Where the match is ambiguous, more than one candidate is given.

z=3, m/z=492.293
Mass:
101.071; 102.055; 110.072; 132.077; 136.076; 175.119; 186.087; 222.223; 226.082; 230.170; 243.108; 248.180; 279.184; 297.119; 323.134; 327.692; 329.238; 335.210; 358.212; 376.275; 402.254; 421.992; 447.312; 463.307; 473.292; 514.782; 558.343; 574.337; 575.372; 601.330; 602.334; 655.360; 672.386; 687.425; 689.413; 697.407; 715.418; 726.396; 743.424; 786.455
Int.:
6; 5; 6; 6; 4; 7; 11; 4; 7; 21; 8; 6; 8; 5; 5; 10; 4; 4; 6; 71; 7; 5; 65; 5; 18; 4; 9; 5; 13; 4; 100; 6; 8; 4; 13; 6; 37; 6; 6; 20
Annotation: 376.28 (y1 +K[TMT6plex]), 447.31 (y2 +A), 575.37 (y3 +Q), 689.41 (y4 +N), 402.25 (b2 +[TMT6plex]-TA), 473.29 (b3 +A), 602.33 (b4 +E), 715.42 (b5 +I), 786.46 (b6 +A), 558.34 (y3-NH3), 672.39 (y4-NH3), 743.42 (y5-NH3), 697.41 (b5-H2O), 574.34 (a4), 687.43 (a5), 186.09 (internal AN), 243.11 (internal NQ), 101.07 (immonium Q), 102.06 (immonium E), 230.17 (intact tag)
Ranked matches:
  [TMT6plex]-TAAEIANQAK[TMT6plex] (near certain, 99%)
Bond coverage: 8 of 9; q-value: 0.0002; Residues the ladder does not order: T1-A2

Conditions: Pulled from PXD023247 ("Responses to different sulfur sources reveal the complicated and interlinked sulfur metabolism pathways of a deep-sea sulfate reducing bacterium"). Species sampled: Oceanidesulfovibrio marinus. Proteins were cut into peptides with trypsin. MS/MS on Q Exactive Plus, fragmentation by HCD.